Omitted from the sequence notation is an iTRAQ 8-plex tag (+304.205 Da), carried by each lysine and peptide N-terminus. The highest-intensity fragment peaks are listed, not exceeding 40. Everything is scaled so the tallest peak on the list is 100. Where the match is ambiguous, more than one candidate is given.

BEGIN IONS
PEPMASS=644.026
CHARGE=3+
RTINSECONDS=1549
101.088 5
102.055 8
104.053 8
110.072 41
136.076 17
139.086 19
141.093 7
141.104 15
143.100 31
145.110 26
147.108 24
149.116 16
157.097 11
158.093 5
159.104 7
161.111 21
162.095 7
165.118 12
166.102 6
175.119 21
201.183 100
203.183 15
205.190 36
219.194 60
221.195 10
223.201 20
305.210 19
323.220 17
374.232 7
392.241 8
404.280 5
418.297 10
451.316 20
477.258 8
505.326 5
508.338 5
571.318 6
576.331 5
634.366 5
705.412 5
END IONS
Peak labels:
175.119 → y_1 +R
392.241 → b_1 +S
505.326 → b_2 +I
634.366 → b_3 +E
705.412 → b_4 +A
158.093 → y_1-NH3
102.055 → imm E
104.053 → imm M
305.210 → cleaved tag
Match: SIEALMEMNKR
Assignment confidence: probable
Mods: only the fixed ones
Formula: C68[13C]14H144N22[15N]2O24S2
Cleavages seen: 5 of 10
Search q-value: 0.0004
Precursor neutral mass: 1929.056 Da

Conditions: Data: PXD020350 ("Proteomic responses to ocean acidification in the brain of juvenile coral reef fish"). Sample species: Acanthochromis polyacanthus. Experimental condition: material: whole brain; time: juvenile, 5 weeks old; extract: protein, tryptic peptides, SCX fractionated; mixed channels: control and elevated CO2 (short-term, long-term, inter-generational) for sensitive and tolerant parental phenotypes. Digest: trypsin. Note that the instrument was Q Exactive HF.